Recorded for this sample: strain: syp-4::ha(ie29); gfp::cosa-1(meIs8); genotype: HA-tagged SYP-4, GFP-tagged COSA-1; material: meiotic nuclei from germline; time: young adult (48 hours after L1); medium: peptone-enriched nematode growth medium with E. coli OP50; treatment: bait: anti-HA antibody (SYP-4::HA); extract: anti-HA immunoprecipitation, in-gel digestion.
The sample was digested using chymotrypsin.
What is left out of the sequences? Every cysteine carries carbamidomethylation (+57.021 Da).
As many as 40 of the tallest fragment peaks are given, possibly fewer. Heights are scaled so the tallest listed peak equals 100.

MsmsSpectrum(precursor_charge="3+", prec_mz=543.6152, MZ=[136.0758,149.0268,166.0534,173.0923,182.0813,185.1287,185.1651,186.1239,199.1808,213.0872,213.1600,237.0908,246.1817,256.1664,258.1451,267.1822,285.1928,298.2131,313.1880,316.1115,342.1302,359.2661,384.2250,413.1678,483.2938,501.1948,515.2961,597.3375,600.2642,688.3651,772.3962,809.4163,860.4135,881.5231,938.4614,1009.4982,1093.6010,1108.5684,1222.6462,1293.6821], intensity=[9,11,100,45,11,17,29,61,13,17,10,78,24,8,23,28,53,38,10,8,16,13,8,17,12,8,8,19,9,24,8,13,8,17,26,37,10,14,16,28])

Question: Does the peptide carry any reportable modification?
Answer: Yes, this peptide has oxidation on M16.

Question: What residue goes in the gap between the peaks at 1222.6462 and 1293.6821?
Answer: The gap comes to 71.0359. The residue that fits is alanine (A), residue mass 71.0371.

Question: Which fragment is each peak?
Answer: 166.05 (y1) | 237.09 (y2) | 186.12 (b2) | 285.19 (b3) | 881.52 (b9) | 1093.60 (b11) | 1222.65 (b12) | 1293.68 (b13) | 173.09 (y2-64) | 267.18 (b3-18) | 688.37 (b14-17^2+) | 213.09 (internal-PD) | 313.19 (internal-PSK) | 342.13 (internal-PDE) | 384.23 (internal-PSKA) | 413.17 (internal-PDEA) | 483.29 (internal-PSKAV) | 597.34 (internal-PSKAVN)

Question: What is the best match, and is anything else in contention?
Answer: GKVPSKAVNPDEAVAM(+15.99) - 99%

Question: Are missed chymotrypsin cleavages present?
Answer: No.

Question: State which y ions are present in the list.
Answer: y1 and y2.

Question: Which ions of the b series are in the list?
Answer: b2, b3, b9, b11, b12 and b13.

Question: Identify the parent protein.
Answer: Heat shock protein hsp-6 (hsp-6, P11141), residues 383 to 398.